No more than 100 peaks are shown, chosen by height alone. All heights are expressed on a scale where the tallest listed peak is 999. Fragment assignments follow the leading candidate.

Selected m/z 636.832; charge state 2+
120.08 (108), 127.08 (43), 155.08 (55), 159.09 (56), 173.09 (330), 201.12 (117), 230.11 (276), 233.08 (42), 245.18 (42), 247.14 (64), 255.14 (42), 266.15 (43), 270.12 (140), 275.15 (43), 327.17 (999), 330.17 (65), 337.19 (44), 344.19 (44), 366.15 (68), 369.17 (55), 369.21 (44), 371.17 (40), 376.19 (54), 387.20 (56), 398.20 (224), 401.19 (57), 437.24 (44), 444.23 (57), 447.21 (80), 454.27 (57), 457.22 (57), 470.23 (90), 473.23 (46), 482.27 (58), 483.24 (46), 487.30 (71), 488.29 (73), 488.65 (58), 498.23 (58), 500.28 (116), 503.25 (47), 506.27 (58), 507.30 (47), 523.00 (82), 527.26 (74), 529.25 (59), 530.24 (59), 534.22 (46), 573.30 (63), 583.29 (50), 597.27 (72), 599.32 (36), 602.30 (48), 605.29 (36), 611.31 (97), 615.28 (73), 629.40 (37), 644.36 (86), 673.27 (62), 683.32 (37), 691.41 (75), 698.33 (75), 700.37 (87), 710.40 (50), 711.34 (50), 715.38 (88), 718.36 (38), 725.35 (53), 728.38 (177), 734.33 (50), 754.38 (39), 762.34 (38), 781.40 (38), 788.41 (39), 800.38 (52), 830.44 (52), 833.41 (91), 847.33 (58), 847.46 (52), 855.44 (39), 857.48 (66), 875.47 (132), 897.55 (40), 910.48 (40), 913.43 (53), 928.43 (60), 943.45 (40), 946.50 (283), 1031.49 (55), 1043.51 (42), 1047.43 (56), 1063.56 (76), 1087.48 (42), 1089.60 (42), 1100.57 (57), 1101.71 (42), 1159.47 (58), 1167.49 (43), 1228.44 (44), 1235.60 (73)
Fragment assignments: 327.17 [y4] | 173.09 [y2] | 946.50 [b9] | 230.11 [y3] | 398.20 [y5] | 728.38 [b7] | 875.47 [b8] | 201.12 [a2] | 500.28 [b5] | 120.08 [imm. F] | 611.31 [b6-18] | 644.36 [y7] | 857.48 [b8-18] | 330.17 [int TEV] | 247.14 [int VF] | 482.27 [b5-18] | 1100.57 [b11] | 155.08 [y2-18] | 376.19 [int EVF] | 913.43 [y10-18] | 847.46 [a8] | 710.40 [b7-18] | 1043.51 [b10]
Assignment: LDIGTEVFAPGPG
Estimated probability: 99%
PTMs: none | Molecular formula: C58H89N13O19 | Theoretical neutral mass: 1271.6398 Da | Bonds covered: 7 of 12 | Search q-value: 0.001 | From protein: Sialidase-1 (NEU1, Q99519) | Residues: 189-201 | Measured neutral mass: 1271.649 Da

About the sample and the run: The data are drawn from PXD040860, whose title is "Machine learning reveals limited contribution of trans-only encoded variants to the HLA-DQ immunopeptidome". Organism of origin: Homo sapiens. The sample: run type: fraction series; strain: IHW09075; material: HLA-homozygous B lymphoblastoid cells; medium: RPMI with 15% fetal bovine serum and sodium pyruvate; extract: HLA-DQ-bound peptides (SPVL3 antibody affinity eluate); fraction: RP-HPLC fraction 23. Peptides analyzed as is, no protease digest. MS instrument: TripleTOF 5600.